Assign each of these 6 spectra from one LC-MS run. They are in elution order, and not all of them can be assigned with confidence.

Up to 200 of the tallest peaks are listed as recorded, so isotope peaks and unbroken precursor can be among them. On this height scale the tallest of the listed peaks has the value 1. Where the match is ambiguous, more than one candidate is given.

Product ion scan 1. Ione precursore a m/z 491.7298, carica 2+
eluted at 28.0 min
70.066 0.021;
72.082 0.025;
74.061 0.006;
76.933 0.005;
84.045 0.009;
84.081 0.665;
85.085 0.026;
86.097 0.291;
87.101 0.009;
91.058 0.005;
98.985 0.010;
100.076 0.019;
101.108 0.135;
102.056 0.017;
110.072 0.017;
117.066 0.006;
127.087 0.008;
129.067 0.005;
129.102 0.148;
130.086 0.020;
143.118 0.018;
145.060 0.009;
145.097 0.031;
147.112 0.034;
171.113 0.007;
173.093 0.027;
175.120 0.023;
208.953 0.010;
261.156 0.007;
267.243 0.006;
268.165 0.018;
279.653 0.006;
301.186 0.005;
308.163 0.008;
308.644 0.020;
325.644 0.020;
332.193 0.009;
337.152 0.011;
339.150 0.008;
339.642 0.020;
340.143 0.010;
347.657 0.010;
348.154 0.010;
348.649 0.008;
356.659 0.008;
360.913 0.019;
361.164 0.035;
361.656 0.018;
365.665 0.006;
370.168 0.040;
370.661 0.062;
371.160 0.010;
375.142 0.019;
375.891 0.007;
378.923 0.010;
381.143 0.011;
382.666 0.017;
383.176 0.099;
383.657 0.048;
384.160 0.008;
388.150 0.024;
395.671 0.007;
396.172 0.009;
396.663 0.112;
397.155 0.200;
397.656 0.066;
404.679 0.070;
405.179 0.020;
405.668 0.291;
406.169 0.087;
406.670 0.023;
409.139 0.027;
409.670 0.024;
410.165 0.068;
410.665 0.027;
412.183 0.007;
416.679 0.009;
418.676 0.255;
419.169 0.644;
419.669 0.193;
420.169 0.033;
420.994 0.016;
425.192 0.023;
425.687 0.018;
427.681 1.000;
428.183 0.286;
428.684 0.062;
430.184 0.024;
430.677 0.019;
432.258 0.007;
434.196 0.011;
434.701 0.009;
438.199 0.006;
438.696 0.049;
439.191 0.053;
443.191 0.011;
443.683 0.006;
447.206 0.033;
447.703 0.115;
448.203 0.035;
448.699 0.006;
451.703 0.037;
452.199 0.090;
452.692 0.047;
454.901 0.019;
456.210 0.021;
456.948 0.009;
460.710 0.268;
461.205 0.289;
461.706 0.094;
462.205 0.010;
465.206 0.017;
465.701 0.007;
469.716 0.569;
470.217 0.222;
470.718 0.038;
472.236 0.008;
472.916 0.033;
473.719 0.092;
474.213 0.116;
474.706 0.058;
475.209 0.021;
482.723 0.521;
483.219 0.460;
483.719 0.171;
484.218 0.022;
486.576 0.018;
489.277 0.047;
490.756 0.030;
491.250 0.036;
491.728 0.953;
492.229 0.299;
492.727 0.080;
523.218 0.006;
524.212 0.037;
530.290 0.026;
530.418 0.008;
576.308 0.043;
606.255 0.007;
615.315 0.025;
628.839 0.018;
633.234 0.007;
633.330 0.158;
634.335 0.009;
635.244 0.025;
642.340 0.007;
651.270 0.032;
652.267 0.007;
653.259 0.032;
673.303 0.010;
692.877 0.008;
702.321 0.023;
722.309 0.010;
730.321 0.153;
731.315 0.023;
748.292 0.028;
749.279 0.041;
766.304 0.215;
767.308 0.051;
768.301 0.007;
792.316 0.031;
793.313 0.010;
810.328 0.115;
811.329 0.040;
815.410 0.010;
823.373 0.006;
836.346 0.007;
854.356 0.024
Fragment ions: y1 +K = 147.11; y2 +N = 261.16; y3 +A = 332.19; y5 +PT = 530.29; y8^2 +TIE[+37.9469] = 456.21; b2 +AT = 173.09; b6 = 651.27; b7 +A = 722.31; b8 +N = 836.35; y1-H2O = 129.10; y1-NH3 = 130.09; y8-H2O^2 = 447.21; y8-NH3^2 = 447.70; b3-H2O = 268.17; a2 = 145.10; p-H2O^2 = 482.72; p-NH3^2 = 483.22; p^2 = 491.73; immonium P = 70.07; immonium T = 74.06; immonium K-NH3 = 84.08; immonium L/I = 86.10; immonium K = 101.11; immonium K-NH3+i = 85.09; immonium L/I+i = 87.10; y8-NH3^2+i = 448.20; p-NH3^2+i = 483.72; p-NH3^2+2i = 484.22; p^2+i = 492.23; p^2+2i = 492.73; b6+i = 652.27
Candidate: ATIEPTANK and a calcium ion in place of two protons (+37.947 Da), position not fixed by the fragments [very low, 30%]

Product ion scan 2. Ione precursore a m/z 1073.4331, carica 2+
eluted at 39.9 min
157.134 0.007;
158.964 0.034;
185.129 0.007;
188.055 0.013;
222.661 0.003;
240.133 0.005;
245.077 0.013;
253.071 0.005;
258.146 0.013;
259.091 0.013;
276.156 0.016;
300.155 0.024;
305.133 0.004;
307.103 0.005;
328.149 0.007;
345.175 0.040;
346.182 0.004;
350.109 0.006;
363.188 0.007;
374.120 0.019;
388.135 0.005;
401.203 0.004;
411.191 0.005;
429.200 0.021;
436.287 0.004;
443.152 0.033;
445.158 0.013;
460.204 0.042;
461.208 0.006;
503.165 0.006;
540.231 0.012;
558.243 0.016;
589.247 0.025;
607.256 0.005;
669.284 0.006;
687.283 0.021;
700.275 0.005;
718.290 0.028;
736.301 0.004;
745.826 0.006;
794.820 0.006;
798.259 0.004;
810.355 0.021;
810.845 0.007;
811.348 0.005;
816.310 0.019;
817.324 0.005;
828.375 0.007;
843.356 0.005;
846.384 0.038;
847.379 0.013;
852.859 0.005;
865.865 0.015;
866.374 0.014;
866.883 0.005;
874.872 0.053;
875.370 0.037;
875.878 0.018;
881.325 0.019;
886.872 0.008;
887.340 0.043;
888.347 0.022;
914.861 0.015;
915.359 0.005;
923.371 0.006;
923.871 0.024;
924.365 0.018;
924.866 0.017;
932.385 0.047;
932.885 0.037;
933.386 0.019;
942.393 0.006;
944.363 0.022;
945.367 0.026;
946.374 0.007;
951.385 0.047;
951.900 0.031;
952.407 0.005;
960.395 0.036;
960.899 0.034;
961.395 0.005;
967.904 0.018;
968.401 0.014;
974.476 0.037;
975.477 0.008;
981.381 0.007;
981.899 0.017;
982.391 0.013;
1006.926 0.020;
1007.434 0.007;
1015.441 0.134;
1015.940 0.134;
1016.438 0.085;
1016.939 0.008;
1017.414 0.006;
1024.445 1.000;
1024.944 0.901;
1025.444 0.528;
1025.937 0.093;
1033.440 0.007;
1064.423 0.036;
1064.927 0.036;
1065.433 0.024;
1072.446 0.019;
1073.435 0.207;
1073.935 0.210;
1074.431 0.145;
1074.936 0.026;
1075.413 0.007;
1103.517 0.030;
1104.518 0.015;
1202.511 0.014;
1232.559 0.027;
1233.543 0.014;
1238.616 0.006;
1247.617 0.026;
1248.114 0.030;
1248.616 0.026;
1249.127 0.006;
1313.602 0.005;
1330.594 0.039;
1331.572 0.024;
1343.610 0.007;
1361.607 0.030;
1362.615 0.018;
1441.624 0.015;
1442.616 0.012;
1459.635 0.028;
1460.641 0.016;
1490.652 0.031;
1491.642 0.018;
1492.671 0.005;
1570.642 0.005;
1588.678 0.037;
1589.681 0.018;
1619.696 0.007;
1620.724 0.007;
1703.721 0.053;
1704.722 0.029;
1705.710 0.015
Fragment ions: y2 +EK = 276.16; y3 +S[+79.9663] = 443.15; y7 = 944.36; y12^2 = 794.82; y14^2 +EE = 923.87; y15^2 +D = 981.38; b2 +LA = 185.13; b3 +D = 300.16; b4 +E = 429.20; b5 +E = 558.24; b6 +E = 687.28; b7 +E = 816.31; b8 +E = 945.37; b10 +EK = 1202.51; b11 +K = 1330.59; b12 +E = 1459.64; b13 +E = 1588.68; b14 +D = 1703.72; y2-H2O = 258.15; y3-H3PO4 = 345.18; y4-H3PO4 = 460.20; y5-H3PO4 = 589.25; y6-H3PO4 = 718.29; y6-H2O = 798.26; y7-H3PO4 = 846.38; y8-H3PO4 = 974.48; y9-H3PO4 = 1103.52; y10-H3PO4 = 1232.56; y11-H3PO4 = 1361.61; y12-H3PO4 = 1490.65; y12-H2O = 1570.64; y12-H3PO4^2 = 745.83; y13-H3PO4 = 1619.70; y13-H3PO4^2 = 810.36; y14-H3PO4^2 = 874.87; y14-H2O^2 = 914.86; y15-H3PO4^2 = 932.39; y16-H3PO4^2 = 967.90; b4-H2O = 411.19; b5-H2O = 540.23; b6-H2O = 669.28; b12-H2O = 1441.62; b14-H2O^2 = 843.36; b15-H3PO4^2 = 886.87; b16-H3PO4^2 = 951.39; a2 = 157.13; a4 = 401.20; p-H3PO4^2 = 1024.45; p-H2O^2 = 1064.42; p^2 = 1073.44; int. DE = 245.08; int. EE = 259.09; int. DEE = 374.12; int. EEE = 388.14; int. ADEE = 445.16; int. DEEE = 503.17; y3-H3PO4+i = 346.18; y4-H3PO4+i = 461.21; y14-H3PO4^2+i = 875.37; y14-H3PO4^2+2i = 875.88; y14-H2O^2+i = 915.36; y14^2+i = 924.37; y14^2+2i = 924.87; y15-H3PO4^2+i = 932.89; y15-H3PO4^2+2i = 933.39; b8+i = 946.37; y16-H3PO4^2+i = 968.40; y8-H3PO4+i = 975.48; p-H3PO4^2+i = 1024.94; p-H3PO4^2+2i = 1025.44; p-H3PO4^2+3i = 1025.94; p-H2O^2+i = 1064.93; p-H2O^2+2i = 1065.43; p^2+i = 1073.94; p^2+2i = 1074.43; p^2+3i = 1074.94; y9-H3PO4+i = 1104.52; y11-H3PO4+i = 1362.62; b12-H2O+i = 1442.62; b12+i = 1460.64; b13+i = 1589.68; b14+i = 1704.72
Candidate: LADEEEEEEKKEEDS[+79.9663]EK [high, 99%]

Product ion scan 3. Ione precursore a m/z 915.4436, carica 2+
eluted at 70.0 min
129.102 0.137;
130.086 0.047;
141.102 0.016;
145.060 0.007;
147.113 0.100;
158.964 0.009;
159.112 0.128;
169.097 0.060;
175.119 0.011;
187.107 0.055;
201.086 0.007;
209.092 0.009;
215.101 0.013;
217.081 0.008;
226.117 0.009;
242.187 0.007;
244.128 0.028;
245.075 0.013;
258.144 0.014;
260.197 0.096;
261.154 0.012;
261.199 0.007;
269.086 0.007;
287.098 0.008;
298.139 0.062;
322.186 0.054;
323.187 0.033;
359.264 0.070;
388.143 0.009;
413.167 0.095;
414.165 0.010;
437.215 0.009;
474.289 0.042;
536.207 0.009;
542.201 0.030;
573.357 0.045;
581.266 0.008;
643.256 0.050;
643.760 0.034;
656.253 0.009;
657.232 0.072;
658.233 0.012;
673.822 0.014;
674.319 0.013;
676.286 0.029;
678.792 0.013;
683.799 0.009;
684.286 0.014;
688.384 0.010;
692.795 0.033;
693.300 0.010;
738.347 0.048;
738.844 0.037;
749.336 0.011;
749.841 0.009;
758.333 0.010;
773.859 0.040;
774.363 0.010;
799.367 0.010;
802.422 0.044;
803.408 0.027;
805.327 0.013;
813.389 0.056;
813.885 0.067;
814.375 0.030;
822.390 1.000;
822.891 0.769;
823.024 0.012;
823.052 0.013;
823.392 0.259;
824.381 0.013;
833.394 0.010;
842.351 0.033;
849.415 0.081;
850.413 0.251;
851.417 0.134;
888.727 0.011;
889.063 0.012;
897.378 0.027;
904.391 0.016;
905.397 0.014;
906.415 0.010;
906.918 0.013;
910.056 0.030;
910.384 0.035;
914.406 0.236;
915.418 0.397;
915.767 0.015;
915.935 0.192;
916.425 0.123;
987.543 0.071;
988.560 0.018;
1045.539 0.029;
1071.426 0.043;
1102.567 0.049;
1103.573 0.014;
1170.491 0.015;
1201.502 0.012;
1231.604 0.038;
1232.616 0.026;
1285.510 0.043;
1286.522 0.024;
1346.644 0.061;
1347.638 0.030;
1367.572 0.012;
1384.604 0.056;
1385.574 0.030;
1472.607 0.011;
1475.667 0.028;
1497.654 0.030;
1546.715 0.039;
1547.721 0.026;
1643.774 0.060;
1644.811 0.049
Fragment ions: y1 +K = 147.11; y2 +L = 260.20; y3 +V = 359.26; y4 +D = 474.29; y5 +V = 573.36; y6 +D = 688.38; y7 +N = 802.42; y9 +GK = 987.54; y10 +N[+0.9840] = 1102.57; y11 +E = 1231.60; y12 +D = 1346.64; y12^2 = 673.82; y13 +E = 1475.67; y13^2 = 738.35; y14 +A = 1546.72; y14^2 = 773.86; y15 +P = 1643.77; y15^2 = 822.39; b2 +SV = 187.11; b13^2 = 678.79; y1-H2O = 129.10; y1-NH3 = 130.09; y2-H2O = 242.19; y15-H2O^2 = 813.39; y15-NH3^2 = 813.89; b2-H2O = 169.10; b16-H2O^2 = 833.39; a2 = 159.11; p-H2O^2 = 906.42; p-NH3^2 = 906.92; int. AE = 201.09; int. DV = 215.10; int. ED-CO = 217.08; int. ED = 245.08; int. PAE = 298.14; int. PAED = 413.17; int. PAEDEN[+0.9840] = 657.23; y2+i = 261.20; int. PAEDEN[+0.9840]+i = 658.23; y12^2+i = 674.32; y13^2+i = 738.84; y14^2+i = 774.36; y15^2+i = 822.89; y15^2+2i = 823.39; y10+i = 1103.57; y11+i = 1232.62; y12+i = 1347.64; y14+i = 1547.72
Candidate: SVPAEDEN[+0.9840]GKNDVDVLK [fairly high, 90%] / SVPAEDENGKN[+0.9840]DVDVLK [very low, 5%]

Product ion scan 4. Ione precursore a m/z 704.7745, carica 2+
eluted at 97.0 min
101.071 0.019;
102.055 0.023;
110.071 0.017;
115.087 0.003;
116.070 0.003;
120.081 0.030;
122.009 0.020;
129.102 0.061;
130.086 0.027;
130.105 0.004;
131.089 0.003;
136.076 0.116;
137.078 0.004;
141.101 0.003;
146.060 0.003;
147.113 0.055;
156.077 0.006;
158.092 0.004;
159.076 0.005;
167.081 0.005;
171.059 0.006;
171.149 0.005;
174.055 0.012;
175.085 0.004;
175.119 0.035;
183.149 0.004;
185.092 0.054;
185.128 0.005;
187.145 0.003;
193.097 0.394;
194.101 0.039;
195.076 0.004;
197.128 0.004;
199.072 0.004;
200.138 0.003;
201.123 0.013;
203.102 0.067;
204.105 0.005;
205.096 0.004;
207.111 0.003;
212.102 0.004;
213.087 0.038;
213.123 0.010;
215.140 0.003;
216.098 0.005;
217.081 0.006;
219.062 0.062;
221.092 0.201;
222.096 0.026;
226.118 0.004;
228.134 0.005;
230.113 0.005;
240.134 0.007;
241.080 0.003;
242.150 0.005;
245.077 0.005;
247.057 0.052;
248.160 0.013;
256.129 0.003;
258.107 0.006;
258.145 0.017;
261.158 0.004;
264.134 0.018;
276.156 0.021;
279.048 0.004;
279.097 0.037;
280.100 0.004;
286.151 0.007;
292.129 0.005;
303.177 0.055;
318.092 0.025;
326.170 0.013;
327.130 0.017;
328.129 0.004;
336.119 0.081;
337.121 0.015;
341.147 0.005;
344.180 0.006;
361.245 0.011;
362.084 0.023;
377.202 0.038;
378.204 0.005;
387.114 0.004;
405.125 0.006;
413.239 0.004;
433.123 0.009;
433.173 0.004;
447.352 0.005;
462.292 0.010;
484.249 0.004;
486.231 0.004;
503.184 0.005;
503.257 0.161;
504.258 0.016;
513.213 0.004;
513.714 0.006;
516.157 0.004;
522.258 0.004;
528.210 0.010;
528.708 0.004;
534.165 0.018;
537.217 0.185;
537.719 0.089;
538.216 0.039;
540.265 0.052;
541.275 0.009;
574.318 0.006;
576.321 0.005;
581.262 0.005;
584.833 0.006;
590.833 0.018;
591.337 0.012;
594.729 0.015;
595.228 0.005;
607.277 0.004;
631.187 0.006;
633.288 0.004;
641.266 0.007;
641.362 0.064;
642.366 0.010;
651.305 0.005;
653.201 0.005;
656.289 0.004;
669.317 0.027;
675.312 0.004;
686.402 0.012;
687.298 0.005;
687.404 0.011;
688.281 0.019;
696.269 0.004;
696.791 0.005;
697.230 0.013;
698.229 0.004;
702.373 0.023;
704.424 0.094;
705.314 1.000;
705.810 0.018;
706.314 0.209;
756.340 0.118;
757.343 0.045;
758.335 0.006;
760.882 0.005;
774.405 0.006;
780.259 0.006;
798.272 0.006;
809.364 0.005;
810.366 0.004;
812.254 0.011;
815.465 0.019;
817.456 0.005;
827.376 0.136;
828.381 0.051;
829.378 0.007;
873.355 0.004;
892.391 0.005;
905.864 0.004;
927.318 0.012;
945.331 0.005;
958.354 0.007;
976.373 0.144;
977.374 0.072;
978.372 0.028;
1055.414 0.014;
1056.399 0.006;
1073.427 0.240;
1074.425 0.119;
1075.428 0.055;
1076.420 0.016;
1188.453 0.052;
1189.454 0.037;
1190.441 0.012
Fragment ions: y1 +K = 147.11; y2 +E = 276.16; y3 +T = 377.20; y4 +Y = 540.27; y6 +SE = 756.34; y7 +A = 827.38; y8 +C[+45.9877] = 976.37; y9 +P = 1073.43; y9^2 = 537.22; y10 +D = 1188.45; y10^2 = 594.73; b2 +GY = 221.09; b3 +D = 336.12; b4 +P = 433.17; b6 +C[+45.9877]A = 653.20; y1-H2O = 129.10; y1-NH3 = 130.09; y2-H2O = 258.15; y4-H2O = 522.26; y7-H2O = 809.36; y8-H2O = 958.35; y9-H2O = 1055.41; y9-NH3 = 1056.40; y9-H2O^2 = 528.21; a2 = 193.10; int. AS = 159.08; int. DP-CO = 185.09; int. SE-H2O = 199.07; int. DP = 213.09; int. SE = 217.08; int. PC[+45.9877]-CO = 219.06; int. PC[+45.9877] = 247.06; int. YD = 279.10; int. PC[+45.9877]A = 318.09; int. DPC[+45.9877] = 362.08; int. PC[+45.9877]AS = 405.13; int. DPC[+45.9877]A = 433.12; int. PC[+45.9877]ASE = 534.17; int. PC[+45.9877]ASEY = 697.23; immonium E = 102.06; immonium Y = 136.08; y1-H2O+i = 130.11; y1-NH3+i = 131.09; immonium Y+i = 137.08; a2+i = 194.10; b2+i = 222.10; int. YD+i = 280.10; b3+i = 337.12; y3+i = 378.20; y9-H2O^2+i = 528.71; y9^2+i = 537.72; y9^2+2i = 538.22; y10^2+i = 595.23; int. PC[+45.9877]ASEY+i = 698.23; y6+i = 757.34; y7-H2O+i = 810.37; y7+i = 828.38; y7+2i = 829.38; y8+i = 977.37; y8+2i = 978.37; y9+i = 1074.43; y9+2i = 1075.43; y10+i = 1189.45
Candidate: GYDPC[+45.9877]ASEYTEK [fairly high, 90%]

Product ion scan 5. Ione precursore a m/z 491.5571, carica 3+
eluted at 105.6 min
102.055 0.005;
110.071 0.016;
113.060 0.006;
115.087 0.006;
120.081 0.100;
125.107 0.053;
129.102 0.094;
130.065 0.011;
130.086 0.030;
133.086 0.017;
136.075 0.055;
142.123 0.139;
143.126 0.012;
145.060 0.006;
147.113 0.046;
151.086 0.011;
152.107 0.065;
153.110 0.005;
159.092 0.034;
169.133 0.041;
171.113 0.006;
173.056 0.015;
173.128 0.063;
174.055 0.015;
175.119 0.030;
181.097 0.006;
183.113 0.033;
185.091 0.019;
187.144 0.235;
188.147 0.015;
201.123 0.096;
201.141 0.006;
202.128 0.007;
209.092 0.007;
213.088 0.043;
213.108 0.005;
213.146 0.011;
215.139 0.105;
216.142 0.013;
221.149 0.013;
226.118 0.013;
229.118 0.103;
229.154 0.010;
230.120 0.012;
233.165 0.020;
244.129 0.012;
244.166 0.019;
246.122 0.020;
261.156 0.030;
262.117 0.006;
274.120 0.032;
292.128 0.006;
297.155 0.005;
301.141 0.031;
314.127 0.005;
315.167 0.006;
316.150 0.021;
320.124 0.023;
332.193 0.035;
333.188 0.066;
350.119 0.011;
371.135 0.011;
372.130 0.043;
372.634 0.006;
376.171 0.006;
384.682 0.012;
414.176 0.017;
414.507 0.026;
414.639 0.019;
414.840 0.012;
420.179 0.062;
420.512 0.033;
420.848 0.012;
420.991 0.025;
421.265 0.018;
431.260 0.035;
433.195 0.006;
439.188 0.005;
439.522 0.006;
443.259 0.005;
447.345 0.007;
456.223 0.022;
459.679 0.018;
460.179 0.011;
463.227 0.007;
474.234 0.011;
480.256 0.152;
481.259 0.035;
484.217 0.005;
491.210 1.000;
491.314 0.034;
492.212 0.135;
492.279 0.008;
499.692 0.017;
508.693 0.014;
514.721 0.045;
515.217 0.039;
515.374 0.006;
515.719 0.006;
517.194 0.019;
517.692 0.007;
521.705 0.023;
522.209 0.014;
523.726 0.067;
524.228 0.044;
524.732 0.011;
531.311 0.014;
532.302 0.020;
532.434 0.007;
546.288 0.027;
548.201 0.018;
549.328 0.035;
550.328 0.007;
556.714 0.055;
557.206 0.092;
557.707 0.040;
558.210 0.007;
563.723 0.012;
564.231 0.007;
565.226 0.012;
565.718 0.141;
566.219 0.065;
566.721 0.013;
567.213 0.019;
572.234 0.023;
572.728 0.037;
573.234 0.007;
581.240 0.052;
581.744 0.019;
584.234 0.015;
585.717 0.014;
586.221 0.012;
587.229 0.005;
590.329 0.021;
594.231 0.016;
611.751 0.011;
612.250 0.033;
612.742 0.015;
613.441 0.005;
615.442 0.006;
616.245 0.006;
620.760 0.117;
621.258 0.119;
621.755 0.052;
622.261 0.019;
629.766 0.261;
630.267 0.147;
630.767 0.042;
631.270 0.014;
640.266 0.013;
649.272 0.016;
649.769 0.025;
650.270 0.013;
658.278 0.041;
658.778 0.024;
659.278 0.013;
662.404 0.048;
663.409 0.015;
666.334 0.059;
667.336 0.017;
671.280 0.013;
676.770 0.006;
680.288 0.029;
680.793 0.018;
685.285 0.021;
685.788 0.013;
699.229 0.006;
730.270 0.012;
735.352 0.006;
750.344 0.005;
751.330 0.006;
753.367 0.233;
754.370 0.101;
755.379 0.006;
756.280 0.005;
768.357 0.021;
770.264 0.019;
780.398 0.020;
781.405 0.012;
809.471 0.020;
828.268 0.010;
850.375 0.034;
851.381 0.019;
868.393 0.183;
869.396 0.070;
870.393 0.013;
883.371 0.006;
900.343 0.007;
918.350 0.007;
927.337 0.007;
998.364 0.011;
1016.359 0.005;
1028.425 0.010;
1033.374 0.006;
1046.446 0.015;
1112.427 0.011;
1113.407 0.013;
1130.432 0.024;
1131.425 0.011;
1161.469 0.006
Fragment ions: y1 +K = 147.11; y2 +N = 261.16; y3 +A = 332.19; y4 +V = 431.26; y5 +D[+37.9469] = 584.23; y7 +AL = 768.36; y7^2 = 384.68; y9 +YD = 1046.45; y9^2 = 523.73; y10 +D = 1161.47; y10^2 = 581.24; y11^2 +P = 629.77; y11^3 = 420.18; y12^2 +T = 680.29; b2 +LT = 215.14; y1-H2O = 129.10; y1-NH3 = 130.09; y2-NH3 = 244.13; y3-NH3 = 315.17; y5-NH3 = 567.21; y7-H2O = 750.34; y7-NH3 = 751.33; y7-NH3^2 = 376.17; y9-H2O^2 = 514.72; y10-H2O^2 = 572.23; y10-NH3^2 = 572.73; y11-H2O^2 = 620.76; y11-NH3^2 = 621.26; y12-H2O^2 = 671.28; a2 = 187.14; immonium Y = 136.08; a2+i = 188.15; b2+i = 216.14; y11^3+i = 420.51; y11^3+2i = 420.85; y9^2+i = 524.23; y9^2+2i = 524.73; y10-NH3^2+i = 573.23; y10^2+i = 581.74; y11-NH3^2+i = 621.76; y11-NH3^2+2i = 622.26; y11^2+i = 630.27; y11^2+2i = 630.77; y11^2+3i = 631.27; y12^2+i = 680.79
Candidate: LTPDYDALDVANK, carrying a calcium ion in place of two protons (+37.947 Da) at an undetermined site [fairly high, 90%]

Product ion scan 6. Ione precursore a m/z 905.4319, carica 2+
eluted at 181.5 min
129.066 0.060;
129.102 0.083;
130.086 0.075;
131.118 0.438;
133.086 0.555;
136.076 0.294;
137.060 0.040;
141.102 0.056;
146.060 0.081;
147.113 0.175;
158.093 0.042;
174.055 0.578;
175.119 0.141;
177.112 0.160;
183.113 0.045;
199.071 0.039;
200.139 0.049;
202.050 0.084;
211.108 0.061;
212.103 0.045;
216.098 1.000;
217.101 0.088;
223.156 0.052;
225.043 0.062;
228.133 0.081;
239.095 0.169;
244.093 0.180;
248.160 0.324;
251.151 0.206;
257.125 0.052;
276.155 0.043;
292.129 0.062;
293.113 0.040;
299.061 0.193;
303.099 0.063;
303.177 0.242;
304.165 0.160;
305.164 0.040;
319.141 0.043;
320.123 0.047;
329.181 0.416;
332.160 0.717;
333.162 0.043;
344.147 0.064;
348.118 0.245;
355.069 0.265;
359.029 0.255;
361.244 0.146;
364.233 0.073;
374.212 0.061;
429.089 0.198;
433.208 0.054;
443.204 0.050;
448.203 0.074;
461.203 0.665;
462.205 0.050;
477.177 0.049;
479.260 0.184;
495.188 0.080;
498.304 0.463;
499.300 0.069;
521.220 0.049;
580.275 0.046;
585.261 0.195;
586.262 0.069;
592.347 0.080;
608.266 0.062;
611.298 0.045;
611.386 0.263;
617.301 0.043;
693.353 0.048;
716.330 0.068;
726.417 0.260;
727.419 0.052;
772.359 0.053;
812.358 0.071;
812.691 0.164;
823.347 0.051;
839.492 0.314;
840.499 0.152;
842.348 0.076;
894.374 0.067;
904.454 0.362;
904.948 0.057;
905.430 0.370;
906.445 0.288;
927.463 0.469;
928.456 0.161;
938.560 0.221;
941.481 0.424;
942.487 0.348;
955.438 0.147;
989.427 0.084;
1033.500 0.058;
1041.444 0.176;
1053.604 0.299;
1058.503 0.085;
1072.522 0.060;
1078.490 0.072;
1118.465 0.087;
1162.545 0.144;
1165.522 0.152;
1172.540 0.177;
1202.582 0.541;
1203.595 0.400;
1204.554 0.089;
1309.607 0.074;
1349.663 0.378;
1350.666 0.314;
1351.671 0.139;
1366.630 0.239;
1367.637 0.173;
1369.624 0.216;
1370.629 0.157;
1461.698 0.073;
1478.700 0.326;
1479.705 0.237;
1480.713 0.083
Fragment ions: y1 +K = 147.11; y2 +T = 248.16; y3 +I = 361.24; y4 +H = 498.30; y5 +I = 611.39; y6 +D = 726.42; y7 +L = 839.49; y8 +V = 938.56; y9 +D = 1053.60; y10 +C[+45.9877] = 1202.58; y11 +F = 1349.66; y12 +E = 1478.70; b2 +LW[+31.9898] = 332.16; b3 +E = 461.20; b4 +F = 608.27; y1-H2O = 129.10; y1-NH3 = 130.09; a2 = 304.17; a3 = 433.21; a4 = 580.28; p^2 = 905.43; int. IHI = 364.23; int. W[+31.9898]EF-H2O = 477.18; int. LDIH = 479.26; int. W[+31.9898]EF = 495.19; b2+i = 333.16; b3+i = 462.21; y6+i = 727.42; y7+i = 840.50; y10+i = 1203.60; y11+i = 1350.67; y11+2i = 1351.67; y12+i = 1479.71; y12+2i = 1480.71
Candidate: LW[+31.9898]EFC[+45.9877]DVLDIHITK [low, 40%]

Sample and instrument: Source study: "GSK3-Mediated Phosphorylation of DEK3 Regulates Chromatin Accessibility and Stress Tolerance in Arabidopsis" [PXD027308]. Organism of origin: Arabidopsis thaliana. Recorded for this sample: material: seedling nuclei; time: 10 days old; genotype: DEK3 T313A-GFP (phospho-null); treatment: GFP immunoprecipitation; extract: anti-GFP pull-down of cross-linked nuclear extract. Protein cleavage by trypsin. Measured on Q Exactive (HCD).